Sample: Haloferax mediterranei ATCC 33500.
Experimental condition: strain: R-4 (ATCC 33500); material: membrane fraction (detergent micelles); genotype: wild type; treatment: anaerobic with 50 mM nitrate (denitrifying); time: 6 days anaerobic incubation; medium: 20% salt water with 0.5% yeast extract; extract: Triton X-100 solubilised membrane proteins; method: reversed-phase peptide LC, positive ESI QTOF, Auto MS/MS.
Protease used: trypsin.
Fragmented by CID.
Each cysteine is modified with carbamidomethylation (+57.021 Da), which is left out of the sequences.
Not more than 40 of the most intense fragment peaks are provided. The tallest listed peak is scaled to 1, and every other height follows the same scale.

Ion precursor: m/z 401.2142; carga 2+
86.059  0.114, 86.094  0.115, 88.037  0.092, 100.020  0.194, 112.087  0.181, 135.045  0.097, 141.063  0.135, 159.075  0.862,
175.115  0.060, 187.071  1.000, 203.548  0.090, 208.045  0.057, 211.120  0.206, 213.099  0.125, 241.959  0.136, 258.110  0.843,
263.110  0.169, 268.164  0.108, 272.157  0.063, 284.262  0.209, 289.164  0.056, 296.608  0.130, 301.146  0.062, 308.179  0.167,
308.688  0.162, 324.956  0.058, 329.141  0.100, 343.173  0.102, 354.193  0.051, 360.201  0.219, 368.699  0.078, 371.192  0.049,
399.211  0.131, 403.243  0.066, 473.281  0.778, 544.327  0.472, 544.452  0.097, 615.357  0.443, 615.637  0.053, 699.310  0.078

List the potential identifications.
DAAAIANR
Estimated confidence: 99%
Runners-up: none in contention

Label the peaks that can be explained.
289.164 -> y2 | 360.201 -> y3 | 473.281 -> y4 | 544.327 -> y5 | 615.357 -> y6 | 308.179 -> y6++ | 187.071 -> b2 | 258.110 -> b3 | 329.141 -> b4 | 343.173 -> y3-NH3 | 159.075 -> a2 | 86.094 -> immonium L/I | 112.087 -> immonium R-NH3